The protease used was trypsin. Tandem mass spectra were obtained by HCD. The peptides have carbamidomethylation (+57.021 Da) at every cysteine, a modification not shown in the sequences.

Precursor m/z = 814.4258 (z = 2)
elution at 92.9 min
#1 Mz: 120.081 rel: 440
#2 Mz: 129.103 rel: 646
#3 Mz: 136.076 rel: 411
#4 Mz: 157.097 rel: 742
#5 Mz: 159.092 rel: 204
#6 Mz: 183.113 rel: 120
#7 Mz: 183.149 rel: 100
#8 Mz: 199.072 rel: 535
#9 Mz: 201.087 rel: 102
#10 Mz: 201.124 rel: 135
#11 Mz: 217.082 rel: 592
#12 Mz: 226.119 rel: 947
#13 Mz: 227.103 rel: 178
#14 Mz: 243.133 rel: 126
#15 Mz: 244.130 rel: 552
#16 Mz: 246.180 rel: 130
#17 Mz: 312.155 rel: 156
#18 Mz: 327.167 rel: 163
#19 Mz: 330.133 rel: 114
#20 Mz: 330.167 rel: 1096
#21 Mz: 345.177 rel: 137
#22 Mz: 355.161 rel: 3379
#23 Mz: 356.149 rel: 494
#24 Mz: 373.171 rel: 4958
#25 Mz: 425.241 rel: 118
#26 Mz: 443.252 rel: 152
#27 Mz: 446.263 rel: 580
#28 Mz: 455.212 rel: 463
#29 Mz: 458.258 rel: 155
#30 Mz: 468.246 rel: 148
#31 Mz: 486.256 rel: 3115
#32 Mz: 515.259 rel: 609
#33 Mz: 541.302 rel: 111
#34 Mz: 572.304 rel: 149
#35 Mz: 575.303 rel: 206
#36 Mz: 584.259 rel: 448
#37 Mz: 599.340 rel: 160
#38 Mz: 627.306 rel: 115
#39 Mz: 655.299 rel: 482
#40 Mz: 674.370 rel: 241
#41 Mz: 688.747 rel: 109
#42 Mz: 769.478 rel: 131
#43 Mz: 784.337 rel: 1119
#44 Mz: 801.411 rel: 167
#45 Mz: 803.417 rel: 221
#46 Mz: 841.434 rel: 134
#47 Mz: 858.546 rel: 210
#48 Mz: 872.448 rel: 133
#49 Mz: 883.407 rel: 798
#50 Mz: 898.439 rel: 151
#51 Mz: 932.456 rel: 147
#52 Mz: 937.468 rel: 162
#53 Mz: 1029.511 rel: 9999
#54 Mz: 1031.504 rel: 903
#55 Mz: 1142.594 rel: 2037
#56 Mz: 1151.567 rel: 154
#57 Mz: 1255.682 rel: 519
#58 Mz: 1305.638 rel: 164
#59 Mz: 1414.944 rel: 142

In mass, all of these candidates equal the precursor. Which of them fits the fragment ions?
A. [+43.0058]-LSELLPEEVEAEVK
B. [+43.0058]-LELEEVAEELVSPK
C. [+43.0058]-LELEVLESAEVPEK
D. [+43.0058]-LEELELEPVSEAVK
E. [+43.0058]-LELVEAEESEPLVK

A
Matched fragment ions of the b and y series: 15 for A, 1 for B, 1 for C, 3 for D and 2 for E.

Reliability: very strong, 99%
Peak identities: 1029.511 = y9, 373.171 = b3, 355.161 = b3-H2O, 486.256 = b4, 1142.594 = y10, 330.167 = int SEL, 226.119 = b2-H2O, 157.097 = b1, 129.103 = a1, 515.259 = y9²⁺, 217.082 = int SE, 446.263 = y4, 244.130 = b2, 199.072 = int SE-H2O, 1255.682 = y11, 455.212 = int PEEV, 584.259 = int PEEVE, 674.370 = y6, 803.417 = y7, 575.303 = y5, 227.103 = int PE, 599.340 = b5, 312.155 = int SEL-H2O, 458.258 = a4, 443.252 = int SELL, 468.246 = b4-H2O, 932.456 = y8, 345.177 = a3, 246.180 = y2, 243.133 = int EL, 201.087 = int EA